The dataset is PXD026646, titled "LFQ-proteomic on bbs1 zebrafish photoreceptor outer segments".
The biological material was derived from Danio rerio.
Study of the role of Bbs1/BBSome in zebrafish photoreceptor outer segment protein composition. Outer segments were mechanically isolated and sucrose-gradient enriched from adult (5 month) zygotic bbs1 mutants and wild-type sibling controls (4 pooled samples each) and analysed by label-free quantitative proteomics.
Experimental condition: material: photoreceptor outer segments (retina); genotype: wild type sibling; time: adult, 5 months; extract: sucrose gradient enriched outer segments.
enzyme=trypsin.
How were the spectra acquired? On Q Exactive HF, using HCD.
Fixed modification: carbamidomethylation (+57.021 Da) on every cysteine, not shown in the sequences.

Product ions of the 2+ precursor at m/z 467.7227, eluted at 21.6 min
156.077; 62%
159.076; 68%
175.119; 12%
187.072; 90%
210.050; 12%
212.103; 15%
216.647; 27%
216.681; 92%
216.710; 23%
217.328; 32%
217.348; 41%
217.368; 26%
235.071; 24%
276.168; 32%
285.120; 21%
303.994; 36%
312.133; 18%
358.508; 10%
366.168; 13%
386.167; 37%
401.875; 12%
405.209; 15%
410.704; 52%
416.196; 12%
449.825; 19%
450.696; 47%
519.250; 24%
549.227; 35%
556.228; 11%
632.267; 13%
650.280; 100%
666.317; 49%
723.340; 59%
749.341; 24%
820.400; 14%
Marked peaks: {"y1": 175.119, "y2": 276.168, "y3": 405.209, "y4": 519.250, "y5": 666.317, "y6": 723.340, "y7": 820.400, "y7(2+)": 410.704, "b2": 212.103, "b4": 416.196}
Best candidate: NPGFNETR
Confidence: confident
Molecular formula: C39H59N13O14; Intensity explained: 24%; Cleavages seen: 7 of 7